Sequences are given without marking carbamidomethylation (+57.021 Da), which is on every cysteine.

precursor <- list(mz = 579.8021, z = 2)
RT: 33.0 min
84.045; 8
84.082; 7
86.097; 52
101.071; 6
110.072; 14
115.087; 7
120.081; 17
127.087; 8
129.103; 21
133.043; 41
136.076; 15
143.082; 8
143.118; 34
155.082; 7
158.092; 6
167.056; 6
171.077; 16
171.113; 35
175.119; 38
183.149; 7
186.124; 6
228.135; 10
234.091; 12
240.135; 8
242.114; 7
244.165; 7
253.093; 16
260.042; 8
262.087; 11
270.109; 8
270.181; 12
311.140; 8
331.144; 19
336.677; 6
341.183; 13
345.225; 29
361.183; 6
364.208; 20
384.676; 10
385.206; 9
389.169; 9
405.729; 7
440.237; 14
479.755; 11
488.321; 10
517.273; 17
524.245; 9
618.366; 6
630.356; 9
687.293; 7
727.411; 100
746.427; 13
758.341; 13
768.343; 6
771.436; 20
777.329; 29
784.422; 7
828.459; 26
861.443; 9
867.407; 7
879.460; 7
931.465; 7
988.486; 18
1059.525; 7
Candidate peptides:
1. VACTPIGDGLR (99%)
PTMs: only the fixed ones
Chemical formula: C48H83N15O16S
Calculated monoisotopic mass: 1157.5863 Da
Mass error: +2.9 ppm
Share of listed intensity explained: 51%
Organism: Frankia alni
Peak identities:
immonium L/I 86.097
immonium C(cam) 133.043
a2+ 143.118
y1-NH3+ 158.092
b2+ 171.113
y1+ 175.119
int. CT-CO 234.091
int. CT 262.087
b3+ 331.144
y3+ 345.225
y7++ 364.208
y8-H2O++ 405.729
y5+ 517.273
y6+ 630.356
y7+ 727.411
y8+ 828.459
y9+ 988.486
y10+ 1059.525
Further peaks fit a co-eluting peptide: FPHRDDVIAYYGER (3+, m/z 579.95): y3+ 361.183, y4+ 524.245, b6+ 768.343, b7+ 867.407

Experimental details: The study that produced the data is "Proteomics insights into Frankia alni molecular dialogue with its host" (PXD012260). Sample origin: Frankia alni ACN14a. Sample conditions: strain: ACN14a. Proteins were proteolysed with trypsin. These spectra were measured on Q Exactive.